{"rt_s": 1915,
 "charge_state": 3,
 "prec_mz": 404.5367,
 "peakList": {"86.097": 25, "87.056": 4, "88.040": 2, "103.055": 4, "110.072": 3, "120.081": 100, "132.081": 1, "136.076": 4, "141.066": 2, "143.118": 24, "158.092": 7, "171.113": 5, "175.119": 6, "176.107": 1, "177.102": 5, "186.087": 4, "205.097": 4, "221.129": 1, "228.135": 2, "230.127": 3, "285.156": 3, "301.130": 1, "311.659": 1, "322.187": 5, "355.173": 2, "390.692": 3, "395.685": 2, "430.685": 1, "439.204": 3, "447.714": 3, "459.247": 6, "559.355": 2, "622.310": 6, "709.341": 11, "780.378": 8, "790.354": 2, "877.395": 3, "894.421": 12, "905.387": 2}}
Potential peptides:
  FGINASYHFR (very high, 99%)
Modified residues: none
Chemical formula: C57H78N16O14
Monoisotopic mass: 1210.5883 Da
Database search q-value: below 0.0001
From protein: Outer membrane protein beta-barrel domain-containing protein (MXAN_7317, Q1CVZ3)
Residues: 114-123
Organism: Myxococcus xanthus
Order not fixed by the main ion series: F1-G2
Identified fragments:
175.119,y1
322.187,y2
459.247,y3
230.127,y3²⁺
622.310,y4
311.659,y4²⁺
709.341,y5
355.173,y5²⁺
780.378,y6
390.692,y6²⁺
894.421,y7
447.714,y7²⁺
205.097,b2
158.092,y1-NH3
877.395,y7-NH3
439.204,y7-NH3²⁺
177.102,a2
143.118,internal GI-CO
171.113,internal GI
186.087,internal NA
228.135,internal IN
285.156,internal GIN
301.130,internal YH
86.097,imm. L/I
87.056,imm. N
110.072,imm. H
120.081,imm. F
136.076,imm. Y

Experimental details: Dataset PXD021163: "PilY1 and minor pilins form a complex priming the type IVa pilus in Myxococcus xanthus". Sample from Myxococcus xanthus DK 1622. The digesting enzyme was trypsin. Note that the instrument was Q Exactive.